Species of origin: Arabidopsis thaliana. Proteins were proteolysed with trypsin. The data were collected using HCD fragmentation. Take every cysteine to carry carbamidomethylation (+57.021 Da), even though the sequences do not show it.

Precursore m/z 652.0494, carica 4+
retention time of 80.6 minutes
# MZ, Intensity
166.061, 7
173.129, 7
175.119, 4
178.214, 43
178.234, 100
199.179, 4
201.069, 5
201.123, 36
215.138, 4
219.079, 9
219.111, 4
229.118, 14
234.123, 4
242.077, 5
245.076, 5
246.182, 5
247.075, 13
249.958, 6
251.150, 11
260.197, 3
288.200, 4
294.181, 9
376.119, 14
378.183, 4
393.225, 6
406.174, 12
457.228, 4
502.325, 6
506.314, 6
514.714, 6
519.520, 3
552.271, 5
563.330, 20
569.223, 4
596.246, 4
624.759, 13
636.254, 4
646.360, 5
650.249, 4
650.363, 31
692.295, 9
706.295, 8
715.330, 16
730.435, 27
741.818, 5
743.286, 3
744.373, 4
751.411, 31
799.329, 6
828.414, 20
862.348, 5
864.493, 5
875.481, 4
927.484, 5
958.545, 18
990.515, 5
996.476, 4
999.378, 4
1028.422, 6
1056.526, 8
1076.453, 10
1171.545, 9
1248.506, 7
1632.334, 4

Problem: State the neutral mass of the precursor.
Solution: With 1.00728 as the proton mass, (m/z − 1.00728) × 4 = 2604.168 Da.

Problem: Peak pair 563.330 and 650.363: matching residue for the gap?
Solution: Spacing 87.033 -> serine (S), residue mass 87.032.

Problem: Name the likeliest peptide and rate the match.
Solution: IHSTCHYEYGYADGSLTSGLFAR
Certainty: high

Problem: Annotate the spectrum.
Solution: 175.119 = y1, 251.150 = b2, 393.225 = y3, 506.314 = y4, 514.714 = b8^2, 563.330 = y5, 596.246 = b9^2, 624.759 = b10^2, 650.363 = y6, 706.295 = b11^2, 741.818 = b12^2, 751.411 = y7, 799.329 = b13^2, 862.348 = b15-H2O^2, 864.493 = y8, 1028.422 = b8, 1248.506 = b10

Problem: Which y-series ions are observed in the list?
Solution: y1, y3, y4, y5, y6, y7 and y8.

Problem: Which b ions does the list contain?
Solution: b2, b8, b9, b10, b11, b12 and b13.

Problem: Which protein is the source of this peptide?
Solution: (thale cress) hypothetical protein (AT9943_LOCUS12042, A0A7G2EQG8), residues 1181 to 1203 (not unique: other genes encoding it, 3).

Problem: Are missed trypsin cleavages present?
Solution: No missed sites.